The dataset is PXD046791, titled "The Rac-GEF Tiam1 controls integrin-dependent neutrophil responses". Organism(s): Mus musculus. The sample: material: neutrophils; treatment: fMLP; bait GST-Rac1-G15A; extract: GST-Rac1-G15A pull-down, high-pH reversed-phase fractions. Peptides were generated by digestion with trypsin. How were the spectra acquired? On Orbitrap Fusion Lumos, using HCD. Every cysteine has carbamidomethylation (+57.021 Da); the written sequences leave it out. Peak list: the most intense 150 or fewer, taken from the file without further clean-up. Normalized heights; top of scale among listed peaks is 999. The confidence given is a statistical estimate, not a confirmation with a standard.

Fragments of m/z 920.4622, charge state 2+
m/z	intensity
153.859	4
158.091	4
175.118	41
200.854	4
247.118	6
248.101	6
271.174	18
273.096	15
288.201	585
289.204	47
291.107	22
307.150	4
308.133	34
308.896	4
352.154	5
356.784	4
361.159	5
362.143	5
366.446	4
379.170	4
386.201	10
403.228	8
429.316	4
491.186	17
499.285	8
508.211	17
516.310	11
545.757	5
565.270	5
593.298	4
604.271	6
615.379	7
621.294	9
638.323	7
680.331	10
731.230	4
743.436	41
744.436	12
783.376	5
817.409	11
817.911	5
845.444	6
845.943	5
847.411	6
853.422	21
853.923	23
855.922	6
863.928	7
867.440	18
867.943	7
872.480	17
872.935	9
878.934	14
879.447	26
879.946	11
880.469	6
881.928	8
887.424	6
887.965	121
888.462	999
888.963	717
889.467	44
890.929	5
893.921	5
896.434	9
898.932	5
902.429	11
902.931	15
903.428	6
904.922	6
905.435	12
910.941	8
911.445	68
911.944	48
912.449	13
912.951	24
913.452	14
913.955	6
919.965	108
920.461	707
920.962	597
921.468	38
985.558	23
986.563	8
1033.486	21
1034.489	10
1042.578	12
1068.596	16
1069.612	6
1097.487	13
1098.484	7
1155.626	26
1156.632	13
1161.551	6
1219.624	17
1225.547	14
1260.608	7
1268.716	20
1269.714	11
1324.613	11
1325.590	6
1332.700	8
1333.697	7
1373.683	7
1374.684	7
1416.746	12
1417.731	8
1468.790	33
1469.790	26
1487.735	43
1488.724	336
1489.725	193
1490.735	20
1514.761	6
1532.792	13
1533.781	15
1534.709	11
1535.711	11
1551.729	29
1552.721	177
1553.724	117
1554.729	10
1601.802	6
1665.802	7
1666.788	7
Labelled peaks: prec-CH4SO^2+ (888.462) | prec-CH4SO^2+ iso1 (888.963) | prec^2+ (920.461) | prec^2+ iso1 (920.962) | y2 (288.201) | b14-CH4SO (1488.724) | b14-CH4SO iso1 (1489.725) | b14 (1552.721) | b14 iso1 (1553.724) | prec-H2O^2+ (911.445) | prec-H2O^2+ iso1 (911.944) | y2 iso1 (289.204) | prec-CH4SO^2+ iso2 (889.467) | y1 (175.118) | y7 (743.436) | prec^2+ iso2 (921.468) | b2 (308.133) | y14-CH4SO (1468.790) | y14-CH4SO iso1 (1469.790) | y11-CH4SO (1155.626) | prec-H2O^2+ iso3 (912.951) | y9 (985.558) | b2-NH3 (291.107) | b9-CH4SO (1033.486) | b14-CH4SO iso2 (1490.735) | y12-CH4SO (1268.716) | y2-NH3 (271.174) | b4 (508.211) | b4-NH3 (491.186) | y11 (1219.624) | y8 (872.480) | y10-CH4SO (1068.596) | b11 (1225.547) | prec-H2O^2+ iso2 (912.449) | b9 (1097.487) | y11-CH4SO iso1 (1156.632) | y14 (1532.792) | y7 iso1 (744.436) | y4 (516.310) | b14-H2O (1534.709) | b14-H2O iso1 (1535.711) | b12 (1324.613) | y12-CH4SO iso1 (1269.714) | y3-NH3 (386.201) | b9-CH4SO iso1 (1034.489) | b14 iso2 (1554.729) | b5 (621.294) | y4-NH3 (499.285) | y12 (1332.700) | y3 (403.228) | y9 iso1 (986.563) | y5 (615.379) | b12-CH4SO (1260.608) | b15 (1665.802) | y12 iso1 (1333.697) | b9 iso1 (1098.484) | b11-CH4SO (1161.551) | b5-NH3 (604.271) | y14-H2O (1514.761) | b15-CH4SO (1601.802) | b3-H2O (361.159) | b3-NH3 (362.143) | a5 (593.298) | b3 (379.170) | y1-NH3 (158.091)
Matches:
1. ERAEISM(+15.99)LEGAVLDIR with a sodium ion in place of a proton (+21.982 Da); the site is not settled: 0.90
Protein: Glutathione S-transferase class-mu 26 kDa isozyme (P08515) | Location: 88-103 | Observed mass: 1838.910 Da